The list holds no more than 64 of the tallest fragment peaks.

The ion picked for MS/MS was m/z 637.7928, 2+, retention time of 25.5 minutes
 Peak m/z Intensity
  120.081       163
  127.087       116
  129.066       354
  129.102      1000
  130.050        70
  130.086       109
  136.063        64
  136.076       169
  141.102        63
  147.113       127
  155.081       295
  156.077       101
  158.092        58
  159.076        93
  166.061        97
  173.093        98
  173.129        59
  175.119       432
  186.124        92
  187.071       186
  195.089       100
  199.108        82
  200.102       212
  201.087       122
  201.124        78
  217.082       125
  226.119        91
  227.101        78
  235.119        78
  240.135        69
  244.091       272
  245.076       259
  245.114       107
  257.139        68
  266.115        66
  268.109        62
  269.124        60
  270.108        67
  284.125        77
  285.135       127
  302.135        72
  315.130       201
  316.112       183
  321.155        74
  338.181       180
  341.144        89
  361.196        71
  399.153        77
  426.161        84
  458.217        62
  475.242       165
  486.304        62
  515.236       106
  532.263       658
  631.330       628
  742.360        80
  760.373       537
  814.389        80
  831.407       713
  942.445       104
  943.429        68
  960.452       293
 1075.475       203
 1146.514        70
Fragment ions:
| m/z | ion |
|---|---|
| 129.066 | b2 |
| 136.076 | imm Y |
| 158.092 | y1-NH3 |
| 159.076 | int(AD-CO) |
| 173.093 | int(EA-CO) |
| 175.119 | y1 |
| 187.071 | int(AD) |
| 195.089 | int(GH) |
| 200.102 | b3 |
| 201.087 | int(EA) |
| 217.082 | int(DE-CO) |
| 244.091 | int(GAD) |
| 245.076 | int(DE) |
| 315.130 | b4 |
| 316.112 | int(ADE) |
| 321.155 | y2-NH3 |
| 338.181 | y2 |
| 426.161 | b5-H2O |
| 458.217 | y3-NH3 |
| 475.242 | y3 |
| 515.236 | y4-NH3 |
| 532.263 | y4 |
| 631.330 | y5 |
| 742.360 | y6-H2O |
| 760.373 | y6 |
| 814.389 | y7-NH3 |
| 831.407 | y7 |
| 942.445 | y8-H2O |
| 943.429 | y8-NH3 |
| 960.452 | y8 |
| 1075.475 | y9 |
| 1146.514 | y10 |
Match: AGADEAEVGHYR
Confidence in the match: secure
Elemental formula: C53H79N17O20 | Theoretical neutral mass: 1273.5687 Da | Mass error: +1.8 ppm | Explained intensity: 64% | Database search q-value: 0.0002 | Precursor neutral mass: 1273.571 Da | Order taken from the database: A1-G2

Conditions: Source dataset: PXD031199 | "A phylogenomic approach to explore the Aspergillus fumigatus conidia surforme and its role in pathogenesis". Conditions of this sample: material: conidial surface peptides (trypsin shaving); medium: potato dextrose agar. Enzyme used for proteolysis: trypsin. The mass spectrometer used for acquisition was Q Exactive HF.